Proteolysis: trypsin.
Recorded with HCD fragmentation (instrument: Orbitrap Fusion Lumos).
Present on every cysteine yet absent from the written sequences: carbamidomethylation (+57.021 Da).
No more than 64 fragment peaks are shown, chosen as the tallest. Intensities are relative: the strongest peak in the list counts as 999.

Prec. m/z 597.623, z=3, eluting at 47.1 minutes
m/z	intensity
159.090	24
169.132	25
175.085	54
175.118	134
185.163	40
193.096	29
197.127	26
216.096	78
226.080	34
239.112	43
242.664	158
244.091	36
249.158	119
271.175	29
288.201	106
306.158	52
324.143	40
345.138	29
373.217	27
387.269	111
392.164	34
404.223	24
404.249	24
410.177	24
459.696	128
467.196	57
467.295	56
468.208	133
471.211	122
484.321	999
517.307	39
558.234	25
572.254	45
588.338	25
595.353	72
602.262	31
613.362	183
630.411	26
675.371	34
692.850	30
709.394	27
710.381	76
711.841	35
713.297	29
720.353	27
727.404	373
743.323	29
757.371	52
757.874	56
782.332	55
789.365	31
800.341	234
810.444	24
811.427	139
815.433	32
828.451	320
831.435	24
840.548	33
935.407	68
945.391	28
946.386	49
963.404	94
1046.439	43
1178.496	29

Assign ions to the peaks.
y1 (175.118), y2 (288.201), y3 (387.269), y4 (484.321), y4++ (242.664), y5 (613.362), y6 (727.404), y7 (828.451), b3 (471.211), b4 (572.254), b6 (743.323), b7 (800.341), b8 (963.404), b10 (1178.496), y2-NH3 (271.175), y4-NH3 (467.295), y5-H2O (595.353), y6-H2O (709.394), y6-NH3 (710.381), y7-H2O (810.444), y7-NH3 (811.427), y13-H2O++ (720.353), b7-H2O (782.332), b7-NH3++ (392.164), b8-H2O (945.391), b8-NH3 (946.386), b9-H2O (1046.439), a2 (306.158), a8 (935.407), internal PV-CO (169.132), internal PV (197.127), internal TN (216.096), internal NE-H2O (226.080), internal HT (239.112), internal NE (244.091), internal WH (324.143), internal TNE (345.138), internal HTGN (410.177), Imm-W (159.090)

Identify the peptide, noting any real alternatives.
{"FWHTGNGYTNEPVLR": "99%"}

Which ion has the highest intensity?
For m/z 484.321, the assignment is y4: the last 4 residues (PVLR), charge 1+.

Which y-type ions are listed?
y1, y2, y3, y4, y5, y6 and y7.

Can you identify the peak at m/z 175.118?
The annotation at m/z 175.118 is y1, which stands for the last residue (R), charge 1+.